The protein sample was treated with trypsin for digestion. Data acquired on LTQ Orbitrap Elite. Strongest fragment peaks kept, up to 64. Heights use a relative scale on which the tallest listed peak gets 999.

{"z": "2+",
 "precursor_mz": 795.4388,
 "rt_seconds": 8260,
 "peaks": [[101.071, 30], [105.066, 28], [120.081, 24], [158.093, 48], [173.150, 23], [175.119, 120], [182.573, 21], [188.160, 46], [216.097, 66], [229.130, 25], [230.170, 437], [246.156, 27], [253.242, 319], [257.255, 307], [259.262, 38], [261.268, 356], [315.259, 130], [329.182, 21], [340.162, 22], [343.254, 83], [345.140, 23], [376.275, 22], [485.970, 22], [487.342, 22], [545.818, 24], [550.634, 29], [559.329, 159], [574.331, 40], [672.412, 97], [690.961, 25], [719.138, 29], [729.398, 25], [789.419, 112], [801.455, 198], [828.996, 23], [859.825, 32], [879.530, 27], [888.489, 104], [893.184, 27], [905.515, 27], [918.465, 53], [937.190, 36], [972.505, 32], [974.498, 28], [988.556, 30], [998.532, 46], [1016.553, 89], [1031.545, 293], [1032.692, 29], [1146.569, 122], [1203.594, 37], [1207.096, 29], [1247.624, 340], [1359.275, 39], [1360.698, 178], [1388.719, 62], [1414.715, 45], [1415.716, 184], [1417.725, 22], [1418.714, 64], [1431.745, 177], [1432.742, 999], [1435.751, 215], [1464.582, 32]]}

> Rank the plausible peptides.
(tmt)-ITDLESQLSQAR
Confidence: 0.99

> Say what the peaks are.
175.119 (y1) | 246.156 (y2) | 574.331 (y5) | 789.419 (y7) | 918.465 (y8) | 1031.545 (y9) | 1146.569 (y10) | 1247.624 (y11) | 343.254 (b1) | 559.329 (b3) | 672.412 (b4) | 801.455 (b5) | 888.489 (b6) | 1016.553 (b7) | 158.093 (y1-NH3) | 229.130 (y2-NH3) | 998.532 (b7-H2O) | 315.259 (a1) | 988.556 (a7) | 329.182 (internal-SQL) | 345.140 (internal-ESQ) | 101.071 (imm. Q) | 230.170 (tag ion)

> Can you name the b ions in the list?
b1, b3, b4, b5, b6 and b7.

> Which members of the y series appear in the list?
y1, y2, y5, y7, y8, y9, y10 and y11.

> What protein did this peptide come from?
Outer dense fiber protein 2 (MGAL_10B014479, A0A8B6FSY5), residues 772 to 783.